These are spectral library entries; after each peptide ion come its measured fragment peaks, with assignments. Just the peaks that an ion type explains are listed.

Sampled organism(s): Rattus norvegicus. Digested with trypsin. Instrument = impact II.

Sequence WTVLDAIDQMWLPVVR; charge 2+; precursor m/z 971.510
  470.306	100 = y4+
  1143.594	78 = y9+
  270.122	67 = b2-H2O+
  369.192	62 = b3-H2O+
  1442.743	50 = y12+
  288.135	44 = b2+
  1028.563	44 = y8+
  900.508	30 = y7+
  769.467	29 = y6+
  260.139	27 = a2+
  1256.682	26 = y10+
  1555.810	26 = y13+
  583.392	24 = y5+
  300.154	14 = LDA internal
  453.280	13 = y4-NH3+
  328.186	12 = VLD internal
  1327.720	12 = y11+
  387.201	12 = b3+
  159.089	12 = imm W
  399.222	11 = VLDA internal
  175.119	10 = y1+
  615.304	9 = b5+
  686.346	7 = b6+
  197.126	7 = PV internal
  375.130	7 = DQM internal
  1011.535	6 = y8-NH3+
Chance of being right: 99%

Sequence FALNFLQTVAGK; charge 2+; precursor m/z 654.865
  977.542	100 = y9+
  863.500	96 = y8+
  219.111	88 = b2+
  275.170	76 = y3+
  603.339	63 = y6+
  1090.626	44 = y10+
  1308.733	37 = precursor+
  204.131	26 = y2+
  332.197	25 = b3+
  446.243	22 = b4+
  191.116	20 = a2+
Chance of being right: 99%